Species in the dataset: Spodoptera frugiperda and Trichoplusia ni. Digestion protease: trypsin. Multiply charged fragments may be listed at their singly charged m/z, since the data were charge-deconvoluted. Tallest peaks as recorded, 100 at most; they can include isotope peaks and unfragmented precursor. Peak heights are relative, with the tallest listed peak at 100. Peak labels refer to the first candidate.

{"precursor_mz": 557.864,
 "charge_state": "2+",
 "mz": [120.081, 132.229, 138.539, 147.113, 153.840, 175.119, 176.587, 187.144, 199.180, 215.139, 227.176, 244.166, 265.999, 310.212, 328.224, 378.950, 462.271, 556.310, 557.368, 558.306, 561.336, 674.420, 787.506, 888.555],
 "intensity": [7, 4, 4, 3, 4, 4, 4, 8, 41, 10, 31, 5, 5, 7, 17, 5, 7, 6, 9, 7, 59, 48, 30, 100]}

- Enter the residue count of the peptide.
  It has 10 residues.

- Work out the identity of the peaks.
  y(1) = 175.119 | y(4) = 462.271 | y(5) = 561.336 | y(6) = 674.420 | y(7) = 787.506 | y(8) = 888.555 | b(2) = 227.176 | b(3) = 328.224 | b(3)-H2O = 310.212 | a(2) = 199.180 | int(LT-CO) = 187.144 | int(LT) = 215.139

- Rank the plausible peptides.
  LLTLIVTSVR (0.99)

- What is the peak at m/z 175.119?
  That peak, m/z 175.119, is y(1): the last residue (R), charge 1+.

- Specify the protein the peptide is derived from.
  Annexin (LOC113501989, A0A7E5WFF1, Trichoplusia ni), residues 152 to 161.